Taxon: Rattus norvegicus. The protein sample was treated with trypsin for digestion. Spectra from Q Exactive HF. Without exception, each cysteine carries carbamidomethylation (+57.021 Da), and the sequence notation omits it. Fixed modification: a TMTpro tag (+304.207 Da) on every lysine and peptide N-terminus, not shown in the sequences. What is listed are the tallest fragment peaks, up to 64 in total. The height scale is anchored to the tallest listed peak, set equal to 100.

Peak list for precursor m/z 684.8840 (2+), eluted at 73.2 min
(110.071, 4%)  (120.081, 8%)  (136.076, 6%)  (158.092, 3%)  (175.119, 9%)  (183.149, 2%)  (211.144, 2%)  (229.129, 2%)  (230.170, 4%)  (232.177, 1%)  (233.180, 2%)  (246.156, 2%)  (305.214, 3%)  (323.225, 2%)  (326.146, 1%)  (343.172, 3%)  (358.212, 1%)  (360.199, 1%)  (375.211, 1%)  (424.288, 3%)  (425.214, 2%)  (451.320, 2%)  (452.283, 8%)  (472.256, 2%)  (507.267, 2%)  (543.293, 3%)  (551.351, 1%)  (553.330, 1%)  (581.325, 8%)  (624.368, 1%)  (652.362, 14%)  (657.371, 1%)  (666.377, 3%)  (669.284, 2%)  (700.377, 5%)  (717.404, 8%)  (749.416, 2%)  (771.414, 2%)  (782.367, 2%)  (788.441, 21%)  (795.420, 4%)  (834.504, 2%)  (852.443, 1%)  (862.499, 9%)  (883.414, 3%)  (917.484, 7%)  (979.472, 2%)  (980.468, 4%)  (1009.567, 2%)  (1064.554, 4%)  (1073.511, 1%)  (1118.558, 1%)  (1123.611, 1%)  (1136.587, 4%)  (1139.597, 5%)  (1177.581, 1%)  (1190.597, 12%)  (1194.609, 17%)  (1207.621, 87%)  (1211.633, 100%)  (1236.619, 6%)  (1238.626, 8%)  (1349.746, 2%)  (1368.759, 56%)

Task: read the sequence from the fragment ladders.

Taking the precursor at m/z 684.8840 with its charge of 2+, we get a neutral mass of 1367.753 Da.

y series from the C-terminal end, starting value H2O + H+ (19.018):
y1 175.119: +156.101 = R
y2 246.156: +71.037 = A
y3 360.199: +114.043 = N
y4 507.267: +147.068 = F
y6 717.404: +210.137 = tentatively L/I + P, order unknown
y7 788.441: +71.037 = A
y8 917.484: +129.043 = E
Between the last y ion and the whole peptide (MH+): 451.28 = F with the terminal +304.21

Take a proton (1.007) as the start and read the b series from the N-terminus:
b1 452.283: +451.276 = F with the terminal +304.21
b2 581.325: +129.042 = E
b3 652.362: +71.037 = A
b4 749.416: +97.054 = P
b5 862.499: +113.083 = L/I
b6 1009.567: +147.068 = F
b7 1123.611: +114.044 = N
MH+ - H2O - last b ion: 227.14 = tentatively A + R, or L/I + N, or Q + V, order unknown

Answer: the peptide is FEAPLFNAR, with calculated mass 1367.752 Da. Note that the steps do not separate L from I.

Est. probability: 99%
Peak identities:
  120.081 immonium F
  158.092 y1-NH3
  175.119 y1
  229.129 y2-NH3
  246.156 y2
  305.214 whole tag
  343.172 y3-NH3
  358.212 internal-PLF
  360.199 y3
  424.288 a1
  452.283 b1
  472.256 internal-PLFN
  507.267 y4
  543.293 internal-PLFNA
  553.330 a2
  581.325 b2
  624.368 a3
  652.362 b3
  700.377 y6-NH3
  717.404 y6
  749.416 b4
  771.414 y7-NH3
  788.441 y7
  834.504 a5
  862.499 b5
  917.484 y8
  1009.567 b6
  1123.611 b7
  1368.759 prec